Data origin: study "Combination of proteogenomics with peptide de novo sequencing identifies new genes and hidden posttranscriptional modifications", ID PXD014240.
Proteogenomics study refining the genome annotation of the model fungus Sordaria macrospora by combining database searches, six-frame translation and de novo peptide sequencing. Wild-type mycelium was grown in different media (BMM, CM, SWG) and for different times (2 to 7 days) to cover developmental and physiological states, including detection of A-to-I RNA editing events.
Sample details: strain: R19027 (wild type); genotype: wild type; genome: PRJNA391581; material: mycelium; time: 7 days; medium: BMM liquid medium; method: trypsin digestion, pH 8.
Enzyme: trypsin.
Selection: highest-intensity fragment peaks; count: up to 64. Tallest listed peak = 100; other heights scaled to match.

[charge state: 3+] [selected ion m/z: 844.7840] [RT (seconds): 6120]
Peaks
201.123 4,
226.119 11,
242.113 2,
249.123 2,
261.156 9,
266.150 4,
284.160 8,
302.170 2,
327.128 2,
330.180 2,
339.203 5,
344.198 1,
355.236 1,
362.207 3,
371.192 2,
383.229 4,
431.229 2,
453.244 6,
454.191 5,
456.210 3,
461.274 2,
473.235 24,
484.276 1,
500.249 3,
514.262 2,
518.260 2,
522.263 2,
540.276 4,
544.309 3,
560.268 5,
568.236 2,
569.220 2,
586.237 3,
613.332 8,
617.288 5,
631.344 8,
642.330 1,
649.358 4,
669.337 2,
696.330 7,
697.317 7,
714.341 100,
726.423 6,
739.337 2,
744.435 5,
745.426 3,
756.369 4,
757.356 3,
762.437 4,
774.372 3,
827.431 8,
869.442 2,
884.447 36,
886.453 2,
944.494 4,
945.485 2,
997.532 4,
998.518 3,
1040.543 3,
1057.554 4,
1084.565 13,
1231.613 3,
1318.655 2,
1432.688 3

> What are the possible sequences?
LSTVTFLPQLNSFSIGLPGSPDNK (confidence 0.99)

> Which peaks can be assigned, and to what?
714.341  y7+
884.447  y9+
473.235  y4+
1084.565  y11+
226.119  internal PQ
261.156  y2+
631.344  b6-H2O+
284.160  b3-H2O+
827.431  y8+
697.317  y7-NH3+
696.330  y7-H2O+
453.244  internal PQLN
339.203  internal LPQ
617.288  y6+
744.435  b7-H2O+
454.191  internal PGSPD
560.268  y5+
762.437  b7+
997.532  y10+
540.276  internal PQLNS
649.358  b6+
201.123  b2+
1057.554  y20-H2O++
383.229  b4-H2O+
362.207  internal TFL
456.210  y4-NH3+
249.123  internal TF
302.170  b3+
242.113  internal PGS
568.236  internal PGSPDN
1318.655  y13+
461.274  internal VTFL
327.128  internal PDN
344.198  internal TFL-H2O
484.276  b5-H2O+